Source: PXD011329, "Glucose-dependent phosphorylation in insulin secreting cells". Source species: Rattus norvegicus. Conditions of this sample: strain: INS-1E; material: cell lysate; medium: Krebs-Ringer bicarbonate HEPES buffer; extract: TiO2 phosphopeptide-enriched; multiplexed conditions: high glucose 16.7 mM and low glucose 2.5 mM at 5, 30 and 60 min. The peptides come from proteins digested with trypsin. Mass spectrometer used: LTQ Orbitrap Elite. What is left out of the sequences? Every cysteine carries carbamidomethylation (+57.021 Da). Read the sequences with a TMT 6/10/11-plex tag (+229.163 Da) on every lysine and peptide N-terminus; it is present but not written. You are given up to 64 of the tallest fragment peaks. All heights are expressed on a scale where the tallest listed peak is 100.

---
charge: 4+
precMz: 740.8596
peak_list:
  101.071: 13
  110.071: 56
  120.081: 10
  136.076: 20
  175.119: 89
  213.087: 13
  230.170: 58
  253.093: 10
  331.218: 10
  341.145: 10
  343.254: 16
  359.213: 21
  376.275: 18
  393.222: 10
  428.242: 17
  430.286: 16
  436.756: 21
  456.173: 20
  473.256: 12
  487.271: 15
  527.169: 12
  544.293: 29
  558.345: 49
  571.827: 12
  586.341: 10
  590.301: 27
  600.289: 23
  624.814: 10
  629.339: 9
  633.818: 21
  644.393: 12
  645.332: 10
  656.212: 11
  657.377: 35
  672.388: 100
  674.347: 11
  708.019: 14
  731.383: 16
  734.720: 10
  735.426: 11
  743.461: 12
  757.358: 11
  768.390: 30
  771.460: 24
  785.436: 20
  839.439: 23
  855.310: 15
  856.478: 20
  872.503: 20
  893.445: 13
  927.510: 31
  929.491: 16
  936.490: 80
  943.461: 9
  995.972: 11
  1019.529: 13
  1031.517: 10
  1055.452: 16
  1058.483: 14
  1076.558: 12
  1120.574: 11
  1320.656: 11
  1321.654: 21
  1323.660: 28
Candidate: ISQNVTPDQDPAGGPHT(+79.97)PPPPGTAGSR 90%
Molecular formula: C120[13C]4H196N36[15N]O45P
Precursor error: +2.2 ppm
Explained intensity: 50%
Backbone bonds with an ion: 10 of 26
Measured neutral mass: 2959.409 Da
Stretches of unproven order: P7-T17, P21-S26
Annotated peaks: 175.12 is y1; 645.33 is y7; 839.44 is y9; 936.49 is y10; 343.25 is b1; 430.29 is b2; 558.35 is b3; 672.39 is b4; 771.46 is b5; 872.50 is b6; 1019.53 is y11-H3PO4; 768.39 is y17-H3PO4++; 995.97 is y21-H3PO4++; 644.39 is a4; 743.46 is a5; 213.09 is internal PD; 341.15 is internal PDQ; 456.17 is internal PDQD; 101.07 is immonium Q; 110.07 is immonium H; 230.17 is intact tag